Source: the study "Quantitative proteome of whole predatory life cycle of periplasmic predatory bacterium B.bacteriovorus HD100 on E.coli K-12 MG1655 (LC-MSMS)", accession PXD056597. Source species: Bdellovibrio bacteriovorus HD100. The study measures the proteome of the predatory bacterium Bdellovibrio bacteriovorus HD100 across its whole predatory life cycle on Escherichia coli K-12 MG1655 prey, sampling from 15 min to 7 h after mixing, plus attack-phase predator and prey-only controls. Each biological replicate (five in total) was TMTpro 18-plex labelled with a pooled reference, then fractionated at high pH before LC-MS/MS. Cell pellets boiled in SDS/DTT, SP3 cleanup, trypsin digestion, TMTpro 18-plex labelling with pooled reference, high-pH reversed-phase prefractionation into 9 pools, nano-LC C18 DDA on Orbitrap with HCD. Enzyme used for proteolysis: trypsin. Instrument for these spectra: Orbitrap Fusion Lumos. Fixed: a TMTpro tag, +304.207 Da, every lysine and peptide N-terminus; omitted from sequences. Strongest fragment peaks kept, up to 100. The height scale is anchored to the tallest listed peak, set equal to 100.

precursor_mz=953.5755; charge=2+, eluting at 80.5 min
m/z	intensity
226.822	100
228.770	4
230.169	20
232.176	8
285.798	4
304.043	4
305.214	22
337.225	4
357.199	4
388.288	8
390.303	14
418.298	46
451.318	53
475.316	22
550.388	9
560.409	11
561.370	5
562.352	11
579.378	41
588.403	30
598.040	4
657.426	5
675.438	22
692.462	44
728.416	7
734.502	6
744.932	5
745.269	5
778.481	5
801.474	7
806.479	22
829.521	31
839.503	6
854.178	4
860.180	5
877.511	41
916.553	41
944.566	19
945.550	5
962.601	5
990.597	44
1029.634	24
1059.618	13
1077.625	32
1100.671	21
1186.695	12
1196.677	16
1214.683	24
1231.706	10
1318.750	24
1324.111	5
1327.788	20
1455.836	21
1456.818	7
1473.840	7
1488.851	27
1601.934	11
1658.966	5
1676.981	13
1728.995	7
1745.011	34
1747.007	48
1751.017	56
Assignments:
305.21 → whole tag
390.30 → a1
418.30 → b1
451.32 → y1
475.32 → b2
560.41 → a3
561.37 → y2-H2O
562.35 → y2-NH3
579.38 → y2
588.40 → b3
657.43 → b4-H2O
675.44 → b4
692.46 → y3
728.42 → b11++
744.93 → y11++
778.48 → a5
806.48 → b5
829.52 → y4
877.51 → b6
916.55 → y5
944.57 → precursor-H2O++
962.60 → a7
990.60 → b7
1029.63 → y6
1059.62 → b8-H2O
1077.63 → b8
1100.67 → y7
1186.70 → a9
1196.68 → b9-H2O
1214.68 → b9
1231.71 → y8
1318.75 → y9
1327.79 → b10
1455.84 → b11
1488.85 → y11
Shortlist:
* LGLSMALSHLQK, probability 99%
Modified residues: only the fixed ones | Chemical formula: C73[13C]14H150N18[15N]4O22S | Calculated monoisotopic mass: 1905.1367 Da | Matched intensity: 66% | Protein match: Large ribosomal subunit protein uL4 (rplD, P61061) | Protein's organism: Bdellovibrio bacteriovorus | Order taken from the database: none